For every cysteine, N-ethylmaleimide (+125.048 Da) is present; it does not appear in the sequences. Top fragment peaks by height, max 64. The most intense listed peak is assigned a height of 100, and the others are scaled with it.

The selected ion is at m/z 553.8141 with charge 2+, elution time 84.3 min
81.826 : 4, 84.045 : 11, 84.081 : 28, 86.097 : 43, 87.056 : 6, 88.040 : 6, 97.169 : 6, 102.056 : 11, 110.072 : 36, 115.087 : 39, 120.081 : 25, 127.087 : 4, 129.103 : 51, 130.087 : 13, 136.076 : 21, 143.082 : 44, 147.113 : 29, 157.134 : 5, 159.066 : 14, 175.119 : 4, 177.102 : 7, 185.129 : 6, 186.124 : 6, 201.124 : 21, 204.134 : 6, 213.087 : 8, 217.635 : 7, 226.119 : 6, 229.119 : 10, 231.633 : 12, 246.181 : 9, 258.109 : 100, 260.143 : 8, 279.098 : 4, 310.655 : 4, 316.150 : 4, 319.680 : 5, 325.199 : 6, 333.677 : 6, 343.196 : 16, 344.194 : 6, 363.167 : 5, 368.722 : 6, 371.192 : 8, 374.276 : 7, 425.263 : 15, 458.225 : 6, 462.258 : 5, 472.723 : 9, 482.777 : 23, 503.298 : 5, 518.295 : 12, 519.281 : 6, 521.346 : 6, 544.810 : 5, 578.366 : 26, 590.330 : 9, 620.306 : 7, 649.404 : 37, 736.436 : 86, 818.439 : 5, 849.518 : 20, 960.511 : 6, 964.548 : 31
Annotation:
y1+: 147.113
y2+: 246.181
y3+: 374.276
y4+: 521.346
y5+: 578.366
y6+: 649.404
y7+: 736.436
y7++: 368.722
y8+: 849.518
y8++: 425.263
y9+: 964.548
y9++: 482.777
y10++: 518.295
b2+: 143.082
b3+: 258.109
b4+: 371.192
b5+: 458.225
b10+: 960.511
y1-H2O+: 129.103
y1-NH3+: 130.087
a2+: 115.087
a4+: 343.196
precursor-H2O++: 544.810
int(LS): 201.124
int(DL): 229.119
int(DLS): 316.150
int(SAGF): 363.167
imm K-NH3: 84.081
imm L/I: 86.097
imm D: 88.040
imm F: 120.081
First choice: AADLSAGFKVK (0.99)
Modifications: none; Elemental formula: C50H83N13O15; Theoretical neutral mass: 1105.6132 Da; Explained intensity: 74%; Cleavages seen: 10 of 10; Neutral mass: 1105.614 Da
Probably co-isolated: RPAHGFYDTSEEHLQKNEPDFNK [z=5] - b3+ 325.199, b4+ 462.258, b5+ 519.281, y5+ 620.306

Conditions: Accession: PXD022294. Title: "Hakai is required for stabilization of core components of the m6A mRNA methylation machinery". Sample species: Drosophila melanogaster. Sample details: strain: S2R+; material: cells; genotype: control knockdown (lacZ dsRNA). The protease here was trypsin. Which instrument and fragmentation? Q Exactive Plus and HCD.